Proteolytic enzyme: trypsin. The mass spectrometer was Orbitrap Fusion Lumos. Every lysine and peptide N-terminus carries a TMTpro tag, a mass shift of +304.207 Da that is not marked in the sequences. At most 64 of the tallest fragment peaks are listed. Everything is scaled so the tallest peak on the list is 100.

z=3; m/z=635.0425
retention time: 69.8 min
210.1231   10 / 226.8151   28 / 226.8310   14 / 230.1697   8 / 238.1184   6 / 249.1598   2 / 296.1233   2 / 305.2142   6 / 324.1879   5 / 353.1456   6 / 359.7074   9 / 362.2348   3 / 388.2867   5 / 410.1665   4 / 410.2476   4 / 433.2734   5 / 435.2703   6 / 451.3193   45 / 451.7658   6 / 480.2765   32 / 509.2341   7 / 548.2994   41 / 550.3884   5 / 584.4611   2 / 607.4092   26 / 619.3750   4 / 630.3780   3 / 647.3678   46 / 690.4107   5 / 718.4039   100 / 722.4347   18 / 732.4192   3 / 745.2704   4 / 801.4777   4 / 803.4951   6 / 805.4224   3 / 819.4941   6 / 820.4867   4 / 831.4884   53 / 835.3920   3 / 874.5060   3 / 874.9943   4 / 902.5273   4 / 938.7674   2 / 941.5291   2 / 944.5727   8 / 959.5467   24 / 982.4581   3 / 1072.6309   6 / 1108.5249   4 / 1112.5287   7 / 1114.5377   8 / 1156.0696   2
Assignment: GADVALIGT[-18.0106]PDGVK
Confidence: 90%
Modified residues: dehydration on T9
Error: -0.8 ppm
Bond coverage: 13 of 13
Observed mass: 1902.106 Da
Marked peaks:
210.1231   10 [?] / 226.8151   28 [?] / 226.8310   14 [?] / 230.1697   8 [?] / 238.1184   6 [GT[-18.0106]P internal] / 249.1598   2 [?] / 296.1233   2 [T[-18.0106]PD internal] / 305.2142   6 [cleaved tag] / 324.1879   5 [?] / 353.1456   6 [GT[-18.0106]PD internal] / 359.7074   9 [?] / 362.2348   3 [b1] / 388.2867   5 [?] / 410.1665   4 [?] / 410.2476   4 [y5++] / 433.2734   5 [b2] / 435.2703   6 [?] / 451.3193   45 [y1] / 451.7658   6 [y6++] / 480.2765   32 [y7++] / 509.2341   7 [?] / 548.2994   41 [b3] / 550.3884   5 [y2] / 584.4611   2 [?] / 607.4092   26 [y3] / 619.3750   4 [a4] / 630.3780   3 [?] / 647.3678   46 [b4] / 690.4107   5 [a5] / 718.4039   100 [b5] / 722.4347   18 [y4] / 732.4192   3 [?] / 745.2704   4 [?] / 801.4777   4 [y5-H2O] / 803.4951   6 [a6] / 805.4224   3 [?] / 819.4941   6 [y5] / 820.4867   4 [?] / 831.4884   53 [b6] / 835.3920   3 [?] / 874.5060   3 [?] / 874.9943   4 [?] / 902.5273   4 [y6] / 938.7674   2 [?] / 941.5291   2 [y7-H2O] / 944.5727   8 [b7] / 959.5467   24 [y7] / 982.4581   3 [?] / 1072.6309   6 [y8] / 1108.5249   4 [?] / 1112.5287   7 [?] / 1114.5377   8 [?] / 1156.0696   2 [?]